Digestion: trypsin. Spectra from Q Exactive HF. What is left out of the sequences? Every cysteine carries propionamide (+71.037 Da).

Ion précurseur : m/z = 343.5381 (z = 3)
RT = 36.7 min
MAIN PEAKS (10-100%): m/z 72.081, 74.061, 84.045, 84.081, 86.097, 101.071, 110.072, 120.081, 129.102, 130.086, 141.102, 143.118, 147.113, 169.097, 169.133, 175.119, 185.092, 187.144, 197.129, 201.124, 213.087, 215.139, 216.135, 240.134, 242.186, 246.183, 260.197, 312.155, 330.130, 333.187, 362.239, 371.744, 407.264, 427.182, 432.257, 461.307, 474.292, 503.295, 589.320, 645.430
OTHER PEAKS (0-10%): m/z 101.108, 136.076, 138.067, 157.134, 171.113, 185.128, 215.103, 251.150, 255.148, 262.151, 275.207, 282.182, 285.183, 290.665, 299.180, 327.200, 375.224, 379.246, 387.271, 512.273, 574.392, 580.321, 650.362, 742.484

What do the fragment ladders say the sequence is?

With a charge of 3+, the precursor at m/z 343.5381 amounts to 1027.592 Da as a neutral molecule.

y series, read from the C-terminus, starting from water plus a proton (19.018):
y1 175.119: +156.101 = R
y2 262.151: +87.032 = S
y3 333.187: +71.036 = A
y4 432.257: +99.070 = V
y5 503.295: +71.038 = A
y6 650.362: +147.067 = F
Taking the last y ion from MH+ leaves 378.24 = a gap of unknown composition

Here is the b series, read from the N-terminus and starting from a proton (1.007):
b2 242.186: +241.179 = tentatively K + L/I, order unknown
b3 379.246: +137.060 = H

Together the steps give {241.179}HFAVASR, with each open stretch written as its mass.

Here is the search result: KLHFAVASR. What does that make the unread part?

241.179 = KL (calculated 241.179)
Whole peptide: calculated 1027.593 Da, measured 1027.592.

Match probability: 0.99
Fragment annotation: 72.081: immonium V; 84.081: immonium K-NH3; 86.097: immonium L/I; 101.108: a1; 110.072: immonium H; 120.081: immonium F; 175.119: y1; 242.186: b2; 255.148: b4-NH3^2; 262.151: y2; 290.665: b5-NH3^2; 299.180: b5^2; 333.187: y3; 375.224: b7-H2O^2; 379.246: b3; 432.257: y4; 503.295: y5; 580.321: b5-NH3; 650.362: y6